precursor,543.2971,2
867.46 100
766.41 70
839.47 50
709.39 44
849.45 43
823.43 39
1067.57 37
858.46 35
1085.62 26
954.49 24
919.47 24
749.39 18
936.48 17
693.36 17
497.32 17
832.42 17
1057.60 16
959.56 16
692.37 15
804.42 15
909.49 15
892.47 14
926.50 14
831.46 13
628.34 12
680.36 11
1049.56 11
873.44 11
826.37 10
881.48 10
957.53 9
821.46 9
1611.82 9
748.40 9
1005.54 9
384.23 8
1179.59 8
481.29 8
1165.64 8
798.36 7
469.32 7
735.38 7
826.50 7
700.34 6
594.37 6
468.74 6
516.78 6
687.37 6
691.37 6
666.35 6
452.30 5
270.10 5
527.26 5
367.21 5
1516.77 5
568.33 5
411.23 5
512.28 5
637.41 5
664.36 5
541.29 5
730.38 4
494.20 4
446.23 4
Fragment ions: 858.46: y8 | 957.53: y9 | 384.23: b3 | 497.32: b4 | 594.37: b5 | 709.39: b6 | 766.41: b7 | 867.46: b8 | 954.49: b9 | 367.21: b3-NH3 | 692.37: b6-NH3 | 748.40: b7-H2O | 749.39: b7-NH3 | 849.45: b8-H2O | 936.48: b9-H2O | 468.74: b9-H2O^2 | 469.32: a4 | 839.47: a8 | 926.50: a9 | 270.10: internal-PDG
Proposed sequence: QVRLPDGTSL (99%)
Mods: none
Elemental formula: C46H80N14O16
Precursor error: -7.4 ppm
Intensity explained: 52%
Backbone bonds with an ion: 9 of 9
Taxon: Homo sapiens
Observed mass: 1084.580 Da
Order not shown by the fragments: none

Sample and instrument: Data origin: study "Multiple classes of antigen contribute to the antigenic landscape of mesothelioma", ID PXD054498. The sample derives from Homo sapiens. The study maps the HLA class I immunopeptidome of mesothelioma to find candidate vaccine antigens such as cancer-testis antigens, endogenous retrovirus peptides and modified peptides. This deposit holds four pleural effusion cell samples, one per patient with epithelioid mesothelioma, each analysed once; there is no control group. Sample conditions: material: pleural effusion cells; clinical group: epithelioid malignant pleural mesothelioma; extract: HLA class I peptides (W6/32 immunoprecipitation). Keep in mind that nobody digested this sample with a protease before measuring it. Acquisition was done on Bruker Daltonics timsTOF series.